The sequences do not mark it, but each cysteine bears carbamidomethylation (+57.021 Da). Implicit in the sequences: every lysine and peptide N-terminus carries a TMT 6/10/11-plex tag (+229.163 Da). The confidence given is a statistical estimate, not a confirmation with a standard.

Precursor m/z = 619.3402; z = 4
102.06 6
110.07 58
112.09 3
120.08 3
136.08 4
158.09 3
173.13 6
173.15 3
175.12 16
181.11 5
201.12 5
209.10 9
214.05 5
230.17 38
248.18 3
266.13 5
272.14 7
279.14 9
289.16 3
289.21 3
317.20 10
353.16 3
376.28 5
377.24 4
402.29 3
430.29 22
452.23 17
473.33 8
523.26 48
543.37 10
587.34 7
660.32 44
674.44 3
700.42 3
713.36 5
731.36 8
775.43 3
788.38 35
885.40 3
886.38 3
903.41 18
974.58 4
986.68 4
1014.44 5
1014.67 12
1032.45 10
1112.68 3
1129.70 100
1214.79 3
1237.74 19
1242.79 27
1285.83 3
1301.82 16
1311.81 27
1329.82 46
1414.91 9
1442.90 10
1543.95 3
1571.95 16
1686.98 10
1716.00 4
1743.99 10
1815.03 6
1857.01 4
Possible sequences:
1. SLLNKDLSLEN(deam)GAHAYNR (99%)
Mods: deamidation on N11
Elemental formula: C102[13C]8H178N28[15N]2O34
Theoretical neutral mass: 2473.3331 Da
Precursor error: -0.6 ppm
Intensity explained: 89%
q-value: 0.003
From protein: DNA (cytosine-5)-methyltransferase 1 (DNMT1, P26358)
Organism: Homo sapiens
Neutral mass: 2473.332 Da
Stretches of unproven order: N4-K5
Assigned peaks:
102.06 6 imm. E
110.07 58 imm. H
112.09 3 imm. R-NH3
120.08 3 unassigned
136.08 4 imm. Y
158.09 3 y1-NH3
173.13 6 internal LS-CO
173.15 3 unassigned
175.12 16 y1
181.11 5 internal AH-CO
201.12 5 internal LS
209.10 9 internal AH
214.05 5 unassigned
230.17 38 whole tag
248.18 3 unassigned
266.13 5 internal GAH
272.14 7 y2-NH3
279.14 9 unassigned
289.16 3 y2
289.21 3 a1
317.20 10 b1
353.16 3 unassigned
376.28 5 unassigned
377.24 4 unassigned
402.29 3 a2
430.29 22 b2
452.23 17 y3
473.33 8 unassigned
523.26 48 y4
543.37 10 b3
587.34 7 internal NKD
660.32 44 y5
674.44 3 unassigned
700.42 3 internal LNKD
713.36 5 unassigned
731.36 8 y6
775.43 3 unassigned
788.38 35 y7
885.40 3 unassigned
886.38 3 y8-NH3
903.41 18 y8
974.58 4 unassigned
986.68 4 a5
1014.44 5 y9-H2O
1014.67 12 b5
1032.45 10 y9
1112.68 3 b6-NH3
1129.70 100 b6
1214.79 3 a7
1237.74 19 unassigned
1242.79 27 b7
1285.83 3 unassigned
1301.82 16 a8
1311.81 27 b8-H2O
1329.82 46 b8
1414.91 9 a9
1442.90 10 b9
1543.95 3 a10
1571.95 16 b10
1686.98 10 b11
1716.00 4 a12
1743.99 10 b12
1815.03 6 b13
1857.01 4 unassigned

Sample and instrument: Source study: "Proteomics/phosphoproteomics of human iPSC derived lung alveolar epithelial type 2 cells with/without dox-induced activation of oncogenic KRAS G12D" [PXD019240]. The sample is from Homo sapiens. Digestion enzyme: trypsin. MS/MS acquired on Q Exactive HF-X. Note that fragments of known charge are reported as if singly charged.